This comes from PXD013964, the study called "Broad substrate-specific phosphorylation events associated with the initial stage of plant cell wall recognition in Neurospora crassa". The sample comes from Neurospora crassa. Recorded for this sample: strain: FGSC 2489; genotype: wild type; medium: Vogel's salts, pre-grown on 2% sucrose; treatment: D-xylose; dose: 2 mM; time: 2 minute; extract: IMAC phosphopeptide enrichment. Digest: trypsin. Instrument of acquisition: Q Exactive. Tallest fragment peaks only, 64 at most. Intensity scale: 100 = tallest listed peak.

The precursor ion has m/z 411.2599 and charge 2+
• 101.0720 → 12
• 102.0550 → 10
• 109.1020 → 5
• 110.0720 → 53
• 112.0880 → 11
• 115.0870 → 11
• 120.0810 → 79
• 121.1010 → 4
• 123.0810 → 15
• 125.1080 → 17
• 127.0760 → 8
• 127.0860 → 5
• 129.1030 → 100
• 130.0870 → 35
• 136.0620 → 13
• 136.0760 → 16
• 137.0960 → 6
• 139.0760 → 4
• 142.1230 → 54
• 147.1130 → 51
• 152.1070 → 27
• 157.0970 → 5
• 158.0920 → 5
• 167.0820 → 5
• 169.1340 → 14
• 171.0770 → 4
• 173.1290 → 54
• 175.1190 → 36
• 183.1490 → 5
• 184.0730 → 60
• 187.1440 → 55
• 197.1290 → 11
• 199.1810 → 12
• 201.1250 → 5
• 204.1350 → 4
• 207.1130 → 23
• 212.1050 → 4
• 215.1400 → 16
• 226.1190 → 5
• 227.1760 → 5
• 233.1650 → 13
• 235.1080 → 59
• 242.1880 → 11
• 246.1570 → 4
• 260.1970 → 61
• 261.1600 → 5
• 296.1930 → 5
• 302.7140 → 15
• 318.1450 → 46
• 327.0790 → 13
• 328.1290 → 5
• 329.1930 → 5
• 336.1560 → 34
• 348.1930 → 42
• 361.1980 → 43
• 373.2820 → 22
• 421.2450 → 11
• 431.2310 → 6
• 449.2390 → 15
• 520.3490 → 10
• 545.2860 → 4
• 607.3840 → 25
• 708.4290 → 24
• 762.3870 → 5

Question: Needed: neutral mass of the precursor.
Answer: By the relation M = (m/z − 1.00728) × 2, M is 820.505 Da.

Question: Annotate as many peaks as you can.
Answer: y1-H2O 129.1030; immonium F 120.0810; y2 260.1970; a2 187.1440; y1 147.1130; internal TSF-H2O 318.1450; internal SFI 348.1930; y1-NH3 130.0870; internal TSF 336.1560; y5 607.3840; y6 708.4290; y3 373.2820; b2 215.1400; b4 449.2390; b2-H2O 197.1290; a4 421.2450; y2-H2O 242.1880; y4 520.3490; b4-H2O 431.2310

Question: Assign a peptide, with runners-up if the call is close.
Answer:
1. LTSFILK	99%

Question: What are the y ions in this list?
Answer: y1, y2, y3, y4, y5 and y6.

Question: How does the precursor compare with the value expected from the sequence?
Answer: Theoretical m/z = 411.2602, thus error = -0.7 ppm.